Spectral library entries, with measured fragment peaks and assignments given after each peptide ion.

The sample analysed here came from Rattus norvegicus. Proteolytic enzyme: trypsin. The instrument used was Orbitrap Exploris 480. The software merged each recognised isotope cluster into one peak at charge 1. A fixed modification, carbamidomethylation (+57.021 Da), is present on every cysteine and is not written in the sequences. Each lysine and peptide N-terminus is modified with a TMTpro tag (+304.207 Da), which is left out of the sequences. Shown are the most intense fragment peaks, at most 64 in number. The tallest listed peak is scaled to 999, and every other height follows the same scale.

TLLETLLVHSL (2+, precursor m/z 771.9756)
110.07 <999> <imm H> | 111.04 <453> | 113.06 <294> | 117.09 <122> | 121.06 <41> | 125.74 <55> |
136.08 <80> | 137.06 <273> | 139.07 <37> | 147.06 <191> | 151.10 <64> | 153.05 <50> |
155.07 <276> | 159.09 <109> | 161.61 <39> | 175.10 <161> | 177.11 <420> | 181.09 <59> |
191.09 <42> | 195.12 <72> | 196.06 <40> | 199.10 <187> | 213.09 <65> | 225.10 <178> <internal HS> |
227.07 <162> | 227.08 <309> | 237.05 <45> | 237.13 <42> <internal VH> | 242.05 <44> | 243.12 <132> |
287.15 <51> | 316.72 <45> | 331.17 <62> | 338.18 <121> <y3-H2O> | 346.15 <44> | 356.19 <299> <y3> |
406.26 <124> <b1> | 422.76 <98> | 431.76 <82> | 479.30 <145> | 519.35 <92> <b2> | 534.78 <38> |
632.43 <168> <b3> | 761.47 <265> <b4> | 762.97 <46> <p-H2O 2+> | 818.49 <42> | 835.05 <42> | 839.12 <43> |
844.51 <244> <b5-H2O> | 862.52 <354> <b5> | 927.79 <40> | 957.59 <88> <b6-H2O> | 975.60 <348> <b6> | 1088.69 <260> <b7> |
1185.57 <47> | 1187.76 <101> <b8> | 1363.87 <40>
Probability: 99%

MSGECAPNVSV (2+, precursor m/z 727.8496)
118.97 <32> | 119.07 <34> | 122.77 <31> | 136.08 <37> | 146.16 <32> | 159.11 <40> |
167.08 <125> | 169.10 <77> | 175.12 <213> | 178.05 <35> | 184.11 <155> | 185.03 <36> |
205.12 <92> <y2> | 210.02 <83> | 212.10 <999> | 214.12 <34> | 227.08 <254> | 230.17 <104> |
232.18 <81> | 238.12 <34> | 264.08 <36> | 266.15 <106> | 283.14 <38> <internal APN> | 283.18 <65> |
304.19 <50> <y3> | 305.21 <85> <whole tag> | 311.17 <234> <internal PNV> | 359.24 <106> | 381.18 <59> | 389.69 <110> |
398.20 <33> <internal PNVS> | 417.72 <57> | 418.30 <77> | 425.21 <53> | 436.25 <166> <b1> | 500.77 <32> |
515.28 <56> <y5> | 523.29 <109> <b2> | 580.31 <93> <b3> | 631.41 <59> | 709.35 <452> <b4> | 725.39 <84> |
778.37 <355> | 802.59 <32> | 836.44 <75> | 841.38 <201> <a5> | 849.41 <67> | 869.38 <544> <b5> |
906.51 <37> | 912.42 <320> <a6> | 934.50 <141> | 935.51 <388> | 940.42 <846> <b6> | 1038.56 <101> |
1060.00 <34> | 1151.51 <41> <b8> | 1205.31 <36> | 1282.68 <39> | 1293.66 <57> | 1295.68 <531> |
1297.68 <845> | 1300.71 <329> | 1301.73 <167> | 1326.67 <45>
Probability: 99%

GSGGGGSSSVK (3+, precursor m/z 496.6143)
111.05 <30> | 115.05 <31> <internal GG> | 139.05 <41> | 147.08 <40> <internal SS-CO> | 148.09 <38> | 157.06 <79> <internal SS-H2O> |
159.11 <91> | 165.11 <43> | 166.10 <180> | 167.12 <29> | 168.10 <118> | 174.06 <27> |
175.07 <26> <internal SS> | 176.07 <22> | 184.07 <26> | 196.07 <25> | 210.02 <32> | 226.08 <40> |
227.08 <79> | 230.17 <46> | 232.18 <21> | 233.18 <28> | 244.09 <20> | 244.64 <82> |
275.70 <27> <y2 2+> | 281.18 <49> | 298.68 <28> | 305.21 <71> | 320.22 <34> | 323.22 <43> |
333.21 <83> | 335.22 <36> | 345.21 <27> | 348.26 <36> | 362.24 <47> <b1> | 368.70 <28> |
382.70 <21> | 382.76 <25> | 383.24 <26> | 388.29 <30> | 442.71 <22> | 449.27 <38> <b2> |
451.32 <999> <y1> | 480.30 <36> | 480.79 <41> | 506.29 <138> <b3> | 550.39 <282> <y2> | 563.31 <398> <b4> |
602.32 <55> <b5-H2O> | 620.33 <332> <b5> | 637.42 <147> <y3> | 649.36 <29> <a6> | 677.35 <542> <b6> | 688.43 <22> |
718.38 <34> | 724.45 <49> <y4> | 736.39 <44> <a7> | 746.37 <125> <b7-H2O> | 764.38 <109> <b7> | 797.38 <21> |
815.39 <40> | 833.41 <75> <b8-H2O> | 851.41 <33> <b8> | 920.44 <112> <b9-H2O>
Probability: 99%

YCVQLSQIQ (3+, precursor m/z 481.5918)
116.02 <285> | 117.10 <19> | 136.08 <59> <imm Y> | 147.08 <713> <y1> | 170.09 <14> | 173.13 <18> <internal LS-CO> |
181.06 <27> | 183.11 <22> <internal LS-H2O> | 196.14 <47> | 197.13 <105> | 198.09 <53> <internal SQ-H2O> | 199.07 <16> |
200.14 <16> <internal VQ-CO> | 201.12 <31> <internal LS> | 214.15 <82> | 216.10 <214> <internal SQ> | 220.64 <79> | 224.14 <27> |
225.12 <56> | 227.08 <21> | 228.13 <64> <internal VQ> | 230.17 <32> | 232.11 <22> | 242.15 <65> <y2-H2O> |
243.13 <16> <y2-NH3> | 248.19 <13> | 260.16 <118> <y2> | 284.16 <50> | 294.14 <38> | 300.66 <33> |
305.21 <107> <whole tag> | 311.17 <131> <internal QLS-H2O> | 312.15 <41> | 318.69 <45> | 329.18 <105> <internal QLS> | 370.21 <16> <y3-H2O> |
421.22 <14> | 422.20 <24> | 431.26 <25> | 439.23 <41> | 440.21 <17> | 440.28 <139> <a1> |
457.24 <13> <y4-H2O> | 467.27 <32> | 468.28 <666> <b1> | 484.30 <23> | 484.76 <13> | 485.30 <291> |
536.29 <20> | 537.30 <347> | 600.31 <185> <a2> | 611.28 <13> | 627.30 <45> | 628.31 <999> <b2> |
636.37 <38> | 698.38 <13> <y6-H2O> | 699.38 <126> <a3> | 726.38 <18> | 727.37 <408> <b3> | 744.40 <35> |
827.44 <41> <a4> | 854.43 <17> | 855.43 <306> <b4> | 968.52 <17> <b5>
Probability: 99%